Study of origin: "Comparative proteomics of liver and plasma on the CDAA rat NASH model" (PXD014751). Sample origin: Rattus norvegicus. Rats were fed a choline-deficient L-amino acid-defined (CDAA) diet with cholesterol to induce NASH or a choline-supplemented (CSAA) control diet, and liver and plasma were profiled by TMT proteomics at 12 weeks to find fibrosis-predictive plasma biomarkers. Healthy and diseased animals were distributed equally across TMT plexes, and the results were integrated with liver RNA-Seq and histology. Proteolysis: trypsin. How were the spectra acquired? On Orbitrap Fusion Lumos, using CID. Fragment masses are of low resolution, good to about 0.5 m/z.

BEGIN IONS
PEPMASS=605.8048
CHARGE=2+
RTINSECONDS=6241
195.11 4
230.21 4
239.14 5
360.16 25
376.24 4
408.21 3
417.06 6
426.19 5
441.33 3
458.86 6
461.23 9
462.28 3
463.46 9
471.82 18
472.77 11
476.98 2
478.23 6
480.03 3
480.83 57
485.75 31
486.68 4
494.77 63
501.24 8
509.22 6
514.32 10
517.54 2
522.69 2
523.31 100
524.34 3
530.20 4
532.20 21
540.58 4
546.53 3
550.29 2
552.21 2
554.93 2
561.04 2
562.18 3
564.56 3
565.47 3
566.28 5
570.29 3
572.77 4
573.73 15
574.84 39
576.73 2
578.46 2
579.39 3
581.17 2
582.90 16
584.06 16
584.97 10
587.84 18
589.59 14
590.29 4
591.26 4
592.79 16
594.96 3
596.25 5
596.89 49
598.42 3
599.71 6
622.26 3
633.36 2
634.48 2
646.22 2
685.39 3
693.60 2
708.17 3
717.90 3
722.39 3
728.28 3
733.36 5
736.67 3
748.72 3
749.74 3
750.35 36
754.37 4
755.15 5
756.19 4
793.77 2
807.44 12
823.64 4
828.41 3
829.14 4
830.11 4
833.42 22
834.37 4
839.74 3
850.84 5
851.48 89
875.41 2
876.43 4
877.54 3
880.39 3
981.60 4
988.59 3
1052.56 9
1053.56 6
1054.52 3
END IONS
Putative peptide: [+229.1629]-TFSGQTHGF (confidence 0.99)
PTMs: a TMT 6/10/11-plex tag on the N-terminus | Elemental formula: C52[13C]4H80N13[15N]O16 | Calculated mass: 1209.5981 Da | Precursor error: -2.5 ppm | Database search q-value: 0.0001 | Measured neutral mass: 1209.595 Da | Peptide ends: one end was not made by the enzyme | Residues the ladder does not order: none
Annotated peaks: 360.16 y3+ +HGF, 461.23 y4+ +T, 646.22 y6+ +GQ, 880.39 y8+ +FS, 478.23 b2+ +[+229.1629]-TF, 622.26 b4+ +SG, 750.35 b5+ +Q, 851.48 b6+ +T, 988.59 b7+ +H, 494.77 b7++, 523.31 b8++ +G, 833.42 b6-H2O+, 596.89 prec-H2O++, 462.28 y4+ M+1